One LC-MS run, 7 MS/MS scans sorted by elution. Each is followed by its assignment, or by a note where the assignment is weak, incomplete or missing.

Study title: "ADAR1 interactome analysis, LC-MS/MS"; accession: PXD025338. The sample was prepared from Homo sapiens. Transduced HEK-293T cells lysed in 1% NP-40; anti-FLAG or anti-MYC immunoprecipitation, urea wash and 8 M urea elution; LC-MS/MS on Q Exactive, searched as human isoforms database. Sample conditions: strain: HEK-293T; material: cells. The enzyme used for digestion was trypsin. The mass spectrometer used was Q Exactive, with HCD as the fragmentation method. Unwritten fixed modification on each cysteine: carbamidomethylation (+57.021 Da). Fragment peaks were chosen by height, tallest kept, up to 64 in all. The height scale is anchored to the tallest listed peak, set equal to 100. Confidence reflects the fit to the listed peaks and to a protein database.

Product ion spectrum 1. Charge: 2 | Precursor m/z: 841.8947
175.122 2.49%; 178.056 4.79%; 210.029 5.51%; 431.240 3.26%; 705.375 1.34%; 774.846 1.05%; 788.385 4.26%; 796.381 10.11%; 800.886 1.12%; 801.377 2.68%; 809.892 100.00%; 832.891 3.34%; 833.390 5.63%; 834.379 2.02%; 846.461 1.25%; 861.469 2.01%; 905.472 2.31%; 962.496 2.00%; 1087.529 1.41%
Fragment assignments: y1+ +R 175.12 | y6+ 705.38 | y7+ +R 861.47 | y7++ 431.24 | y10-NH3+ 1087.53 | precursor-CH4SO++ 809.89 | precursor-H2O++ 832.89 | precursor-NH3++ 833.39
Proposed sequence: M(ox)LSCAGADRLQTGMR, 0.60
Neutral mass: 1681.775 Da

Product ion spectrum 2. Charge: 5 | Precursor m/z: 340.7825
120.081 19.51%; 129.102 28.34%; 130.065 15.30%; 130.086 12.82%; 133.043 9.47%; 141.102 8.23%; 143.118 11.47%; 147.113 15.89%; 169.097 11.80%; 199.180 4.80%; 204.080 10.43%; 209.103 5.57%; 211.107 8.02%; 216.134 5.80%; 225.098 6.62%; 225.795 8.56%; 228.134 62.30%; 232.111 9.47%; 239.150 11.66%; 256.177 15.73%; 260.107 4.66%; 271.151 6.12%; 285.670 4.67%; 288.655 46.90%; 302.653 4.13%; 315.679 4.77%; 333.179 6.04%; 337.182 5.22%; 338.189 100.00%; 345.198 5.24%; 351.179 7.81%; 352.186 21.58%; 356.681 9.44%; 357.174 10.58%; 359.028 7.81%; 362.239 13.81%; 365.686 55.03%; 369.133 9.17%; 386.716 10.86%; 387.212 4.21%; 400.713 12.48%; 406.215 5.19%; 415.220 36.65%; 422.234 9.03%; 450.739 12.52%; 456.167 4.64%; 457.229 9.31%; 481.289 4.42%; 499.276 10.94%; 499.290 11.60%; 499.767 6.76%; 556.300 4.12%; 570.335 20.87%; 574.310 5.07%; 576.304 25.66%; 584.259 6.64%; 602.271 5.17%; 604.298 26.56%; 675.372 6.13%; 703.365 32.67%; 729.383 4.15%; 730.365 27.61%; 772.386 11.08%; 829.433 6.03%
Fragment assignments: y1+ +K 147.11 | y3+ +SK 362.24 | y5+ +AH 570.34 | y5++ 285.67 | y6+ +C 730.37 | y6++ 365.69 | y7+ +V 829.43 | y7++ 415.22 | y8++ +A 450.74 | y9+++ +P 333.18 | b5+ 556.30 | b6+ +F 703.37 | b6++ 352.19 | b7++ +P 400.71 | y1-NH3+ 130.09 | y4-H2O+ 481.29 | y6-H2O++ 356.68 | y6-NH3++ 357.17 | y7-H2O++ 406.22 | a2+ 129.10 | a6+ 675.37 | precursor-H2O^5 337.18 | internal-PA-CO 141.10 | internal-PA 169.10 | internal-AH 209.10 | internal-SK 216.13 | internal-HS 225.10 | internal-VC-CO 232.11 | internal-VC 260.11 | internal-GGR 271.15 | internal-CAH 369.13 | internal-CAHS 456.17 | internal-GGRW 457.23 | immonium F 120.08 | immonium C(cam) 133.04
Proposed sequence: VGGRWFPAVCAHSKK, 0.99
Molecular formula: C77H118N24O18S; Calculated mass: 1698.8777 Da; Taxon: Homo sapiens; Neutral mass: 1698.876 Da

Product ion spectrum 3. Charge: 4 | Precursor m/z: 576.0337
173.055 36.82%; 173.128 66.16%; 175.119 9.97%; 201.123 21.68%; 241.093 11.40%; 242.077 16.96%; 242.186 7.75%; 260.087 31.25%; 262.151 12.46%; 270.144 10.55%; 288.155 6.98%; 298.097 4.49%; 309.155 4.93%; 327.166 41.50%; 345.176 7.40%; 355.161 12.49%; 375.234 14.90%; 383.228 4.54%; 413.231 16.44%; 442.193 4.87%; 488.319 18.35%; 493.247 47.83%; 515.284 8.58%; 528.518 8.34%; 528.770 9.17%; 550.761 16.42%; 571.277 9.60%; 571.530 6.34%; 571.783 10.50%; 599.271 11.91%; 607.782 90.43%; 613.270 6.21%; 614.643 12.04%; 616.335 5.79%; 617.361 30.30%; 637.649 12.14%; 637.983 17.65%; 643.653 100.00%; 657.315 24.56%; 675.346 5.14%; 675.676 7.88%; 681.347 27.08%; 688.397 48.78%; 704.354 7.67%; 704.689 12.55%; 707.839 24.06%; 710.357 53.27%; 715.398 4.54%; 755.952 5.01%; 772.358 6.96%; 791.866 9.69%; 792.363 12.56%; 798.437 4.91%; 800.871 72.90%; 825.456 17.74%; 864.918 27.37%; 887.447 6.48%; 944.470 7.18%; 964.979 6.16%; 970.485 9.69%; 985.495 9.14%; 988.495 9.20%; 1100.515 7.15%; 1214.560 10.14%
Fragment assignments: y1+ +R 175.12 | y2+ +S 262.15 | y3+ +I 375.23 | y4+ +I 488.32 | y5+ +E 617.36 | y6+ +A 688.40 | y7+ +H 825.46 | y7++ 413.23 | y8+ +C 985.50 | y8++ 493.25 | y9+ +D 1100.52 | y9++ 550.76 | y10+ +N 1214.56 | y10++ 607.78 | y11++ +V 657.32 | y12++ +T 707.84 | y13++ +E 772.36 | y14++ +G 800.87 | y15++ +K 864.92 | y16+++ +L 614.64 | y17++ +S 964.98 | y17+++ 643.65 | y18+++ +L 681.35 | y19+++ +S 710.36 | b2+ +GD 173.06 | b3+ +S 260.09 | b9+ 887.45 | b10+ +T 988.50 | y10-NH3++ 599.27 | y14-H2O++ 791.87 | y14-NH3++ 792.36 | b3-H2O+ 242.08 | b4-H2O+ 355.16 | b5-H2O+ 442.19 | b10-H2O+ 970.49 | precursor-H2O++++ 571.53 | internal-SL-CO 173.13 | internal-SL 201.12 | internal-LK 242.19 | internal-SLS-H2O 270.14 | internal-SLS 288.16 | internal-CH 298.10 | precursor-H2O++++ isotope 571.78
Proposed sequence: GDSLSLKGETVNDCHAEIISR, 0.99
Molecular formula: C94H157N29O36S; Calculated mass: 2300.1067 Da; Taxon: Homo sapiens; Neutral mass: 2300.106 Da

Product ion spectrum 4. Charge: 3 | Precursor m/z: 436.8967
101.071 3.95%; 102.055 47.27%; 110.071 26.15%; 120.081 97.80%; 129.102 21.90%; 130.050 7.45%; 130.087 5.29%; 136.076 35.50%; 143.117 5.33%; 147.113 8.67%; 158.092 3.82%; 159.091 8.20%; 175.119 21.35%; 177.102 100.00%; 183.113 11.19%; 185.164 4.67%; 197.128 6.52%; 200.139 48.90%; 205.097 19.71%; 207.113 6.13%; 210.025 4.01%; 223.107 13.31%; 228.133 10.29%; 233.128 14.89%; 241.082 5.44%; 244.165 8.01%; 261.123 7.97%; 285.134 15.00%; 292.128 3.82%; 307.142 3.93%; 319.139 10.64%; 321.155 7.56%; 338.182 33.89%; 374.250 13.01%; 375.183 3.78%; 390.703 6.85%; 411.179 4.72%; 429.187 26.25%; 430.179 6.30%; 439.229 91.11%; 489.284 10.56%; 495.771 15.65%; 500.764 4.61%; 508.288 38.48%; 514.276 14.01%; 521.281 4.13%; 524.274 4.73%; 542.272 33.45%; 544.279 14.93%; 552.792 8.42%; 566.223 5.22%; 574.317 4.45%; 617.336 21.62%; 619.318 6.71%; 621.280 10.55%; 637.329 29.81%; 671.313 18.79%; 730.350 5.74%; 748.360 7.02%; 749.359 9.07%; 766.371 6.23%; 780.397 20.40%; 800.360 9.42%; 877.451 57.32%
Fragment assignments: y1+ +K 147.11 | y3+ +AR 374.25 | y5+ +QD 617.34 | y6+ +Y 780.40 | y6++ 390.70 | y7+ +P 877.45 | y7++ 439.23 | y8++ +L 495.77 | y9++ +N 552.79 | b2+ +GF 205.10 | b3+ +N 319.14 | y1-H2O+ 129.10 | y1-NH3+ 130.09 | y9-NH3++ 544.28 | a2+ 177.10 | internal-NL-CO 200.14 | internal-NL 228.13 | internal-PY-CO 233.13 | internal-PY 261.12 | internal-YQ 292.13 | immonium Q 101.07 | immonium F 120.08 | immonium Y 136.08
Proposed sequence: GFNLPYQDARK, 0.99
Molecular formula: C59H89N17O17; Calculated mass: 1307.6622 Da; Taxon: Homo sapiens; Neutral mass: 1307.668 Da

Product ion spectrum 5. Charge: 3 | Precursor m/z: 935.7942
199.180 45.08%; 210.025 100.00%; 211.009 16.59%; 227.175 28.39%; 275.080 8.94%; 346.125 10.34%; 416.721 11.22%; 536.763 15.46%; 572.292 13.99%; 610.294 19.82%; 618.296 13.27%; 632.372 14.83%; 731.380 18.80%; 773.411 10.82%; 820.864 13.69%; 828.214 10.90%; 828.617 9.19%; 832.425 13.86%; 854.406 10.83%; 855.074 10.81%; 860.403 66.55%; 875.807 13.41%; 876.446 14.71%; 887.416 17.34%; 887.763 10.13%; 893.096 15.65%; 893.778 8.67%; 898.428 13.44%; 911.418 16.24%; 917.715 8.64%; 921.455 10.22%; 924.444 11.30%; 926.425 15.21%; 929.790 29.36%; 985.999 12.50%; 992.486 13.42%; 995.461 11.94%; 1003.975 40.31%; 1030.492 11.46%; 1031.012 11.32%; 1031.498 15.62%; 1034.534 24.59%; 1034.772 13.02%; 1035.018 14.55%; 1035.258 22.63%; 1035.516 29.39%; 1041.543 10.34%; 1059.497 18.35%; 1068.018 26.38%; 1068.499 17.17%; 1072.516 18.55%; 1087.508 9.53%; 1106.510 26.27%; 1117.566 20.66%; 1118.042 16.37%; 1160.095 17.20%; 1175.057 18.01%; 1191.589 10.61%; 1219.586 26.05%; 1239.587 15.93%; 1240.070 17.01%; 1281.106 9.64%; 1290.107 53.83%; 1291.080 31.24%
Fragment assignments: y5+ 632.37 | y9+ 1072.52 | y9++ 536.76 | y10+ +F 1219.59 | y10++ 610.29 | y14++ 854.41 | y15++ +N 911.42 | y17++ +GK 1003.98 | y18++ +Q 1068.02 | y19++ +V 1117.57 | y20++ +D 1175.06 | y21++ +E 1239.59 | y22++ +T 1290.11 | y22+++ 860.40 | b2+ +LI 227.18 | b5+ +TED 572.29 | b19++ 1087.51 | y17-NH3++ 995.46 | y18-NH3++ 1059.50 | y22-H2O++ 1281.11 | a2+ 199.18 | precursor-H2O+++ 929.79 | internal-TED 346.13
Proposed sequence: LITEDVQGKNCLTNFHGMDLTRDK, 0.90
Molecular formula: C118H193N35O40S2; Calculated mass: 2804.3585 Da; Taxon: Homo sapiens; Neutral mass: 2804.361 Da

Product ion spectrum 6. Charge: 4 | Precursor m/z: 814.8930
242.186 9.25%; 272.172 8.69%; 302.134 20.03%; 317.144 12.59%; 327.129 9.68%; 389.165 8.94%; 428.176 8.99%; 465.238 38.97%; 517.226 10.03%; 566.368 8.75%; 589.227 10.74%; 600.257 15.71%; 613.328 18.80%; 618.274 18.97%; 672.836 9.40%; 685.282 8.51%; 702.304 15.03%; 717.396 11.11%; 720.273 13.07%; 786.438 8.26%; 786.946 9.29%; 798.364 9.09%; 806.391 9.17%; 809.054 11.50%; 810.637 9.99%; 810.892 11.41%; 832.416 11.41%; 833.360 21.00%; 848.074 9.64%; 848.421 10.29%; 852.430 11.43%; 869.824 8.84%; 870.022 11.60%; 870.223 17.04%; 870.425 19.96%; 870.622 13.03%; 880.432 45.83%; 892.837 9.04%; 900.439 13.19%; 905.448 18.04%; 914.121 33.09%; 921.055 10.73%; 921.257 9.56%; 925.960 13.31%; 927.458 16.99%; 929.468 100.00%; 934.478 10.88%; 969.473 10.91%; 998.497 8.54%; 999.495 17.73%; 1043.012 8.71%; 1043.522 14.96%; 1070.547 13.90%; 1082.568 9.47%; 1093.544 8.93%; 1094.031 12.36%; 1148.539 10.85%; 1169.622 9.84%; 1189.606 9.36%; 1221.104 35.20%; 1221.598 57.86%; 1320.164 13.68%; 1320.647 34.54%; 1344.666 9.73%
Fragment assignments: y5+ 720.27 | y6+ +L 833.36 | y9+ +TTL 1148.54 | y11+ +PV 1344.67 | y11++ 672.84 | y15++ 852.43 | y16++ +F 925.96 | y17++ +F 999.50 | y18++ +S 1043.01 | y19++ +T 1093.54 | y22++ +PSA 1221.10 | y23+++ +T 848.07 | y24++ +P 1320.16 | y24+++ 880.43 | y25+++ +T 914.12 | b3+ +TAE 302.13 | b4+ +S 389.17 | b5+ +Q 517.23 | b6+ +T 618.27 | b6-H2O+ 600.26 | b8-H2O+ 798.36 | precursor-NH3++++ 810.64 | internal-SQT 317.14 | precursor-NH3++++ isotope 810.89 | y18++ isotope 1043.52 | y22++ isotope 1221.60
Proposed sequence: TAESQTPTPSATSFFSGKSPVTTLLECM(ox)HK, 0.99
Molecular formula: C140H222N36O49S2; Calculated mass: 3255.5428 Da; Taxon: Homo sapiens; Neutral mass: 3255.543 Da

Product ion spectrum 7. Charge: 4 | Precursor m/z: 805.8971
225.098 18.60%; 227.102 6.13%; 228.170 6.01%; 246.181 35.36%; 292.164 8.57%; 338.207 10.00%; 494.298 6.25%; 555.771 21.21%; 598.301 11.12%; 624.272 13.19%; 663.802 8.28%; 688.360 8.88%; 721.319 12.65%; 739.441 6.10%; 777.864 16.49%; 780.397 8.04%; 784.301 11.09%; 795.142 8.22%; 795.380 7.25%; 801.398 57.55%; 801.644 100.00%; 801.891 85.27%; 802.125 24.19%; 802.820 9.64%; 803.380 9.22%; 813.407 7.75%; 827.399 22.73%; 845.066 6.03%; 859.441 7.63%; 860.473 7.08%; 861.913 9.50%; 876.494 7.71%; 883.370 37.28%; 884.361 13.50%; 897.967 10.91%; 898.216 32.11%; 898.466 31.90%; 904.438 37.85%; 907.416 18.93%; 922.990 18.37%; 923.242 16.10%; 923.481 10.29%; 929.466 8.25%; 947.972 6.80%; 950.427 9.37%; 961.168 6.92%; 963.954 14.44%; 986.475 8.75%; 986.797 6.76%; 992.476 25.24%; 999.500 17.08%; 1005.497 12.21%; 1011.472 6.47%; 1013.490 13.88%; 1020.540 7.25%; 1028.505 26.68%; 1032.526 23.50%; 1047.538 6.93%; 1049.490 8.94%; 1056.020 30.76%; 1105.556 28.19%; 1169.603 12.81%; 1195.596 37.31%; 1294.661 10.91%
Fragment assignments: y2+ +VK 246.18 | y6+ 688.36 | y7+ +D 803.38 | y8+ +T 904.44 | y9+ +K 1032.53 | y10+ +Y 1195.60 | y10++ 598.30 | y11+ +V 1294.66 | y16++ 947.97 | y17++ +D 1005.50 | y18++ +T 1056.02 | y19++ +V 1105.56 | y20++ +K 1169.60 | y26+++ 999.50 | y27+++ +S 1028.51 | b2+ +HS 225.10 | b6+ 624.27 | b7+ +C 784.30 | b8+ +V 883.37 | b9+ +K 1011.47 | b10++ +V 555.77 | b12++ +TD 663.80 | b13++ +D 721.32 | b14++ +L 777.86 | b15++ +V 827.40 | b16++ +C 907.42 | b17++ +L 963.95 | b18++ +V 1013.49 | b22+++ 845.07 | b26+++ 992.48 | y2-H2O+ 228.17 | precursor-H2O++++ 801.40 | precursor-NH3++++ 801.64 | internal-YK 292.16 | precursor-NH3++++ isotope 801.89
Proposed sequence: HSDGNLCVKVTDDLVCLVYKTDQAQDVK, 0.99
Molecular formula: C136H222N38O48S2; Calculated mass: 3219.5540 Da; Taxon: Homo sapiens; Neutral mass: 3219.559 Da